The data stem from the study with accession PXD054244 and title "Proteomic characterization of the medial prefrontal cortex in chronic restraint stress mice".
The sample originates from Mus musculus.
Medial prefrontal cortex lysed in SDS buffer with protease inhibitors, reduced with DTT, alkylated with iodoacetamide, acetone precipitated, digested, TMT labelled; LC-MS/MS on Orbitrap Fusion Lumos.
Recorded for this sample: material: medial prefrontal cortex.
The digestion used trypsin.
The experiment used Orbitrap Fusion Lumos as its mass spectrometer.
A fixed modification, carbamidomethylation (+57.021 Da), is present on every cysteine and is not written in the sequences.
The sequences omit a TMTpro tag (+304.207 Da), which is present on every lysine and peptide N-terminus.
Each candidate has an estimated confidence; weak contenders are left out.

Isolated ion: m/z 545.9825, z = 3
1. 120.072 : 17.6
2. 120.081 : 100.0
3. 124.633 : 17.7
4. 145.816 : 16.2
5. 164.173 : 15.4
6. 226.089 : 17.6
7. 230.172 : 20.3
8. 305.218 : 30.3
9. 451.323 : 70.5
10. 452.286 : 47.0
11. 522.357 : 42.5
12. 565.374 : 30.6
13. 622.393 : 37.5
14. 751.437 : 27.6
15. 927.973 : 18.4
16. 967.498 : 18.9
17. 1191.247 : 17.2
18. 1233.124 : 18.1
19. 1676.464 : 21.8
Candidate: FLGETDFAK
Confidence: 99%
Mods: only the fixed ones; Chemical formula: C64[13C]14H120N12[15N]4O21; Calculated monoisotopic mass: 1634.9165 Da; Error: +5.6 ppm; Share of listed intensity explained: 66%; Backbone bonds with an ion: 6 of 8; From protein: CAP-Gly domain-containing linker protein 1 (Clip1, Q922J3); Species: Mus musculus
Peak labels:
imm. F 120.08
y1 451.32
b1 452.29
y2 522.36
b3 622.39
b2 565.37
cleaved tag 305.22
b4 751.44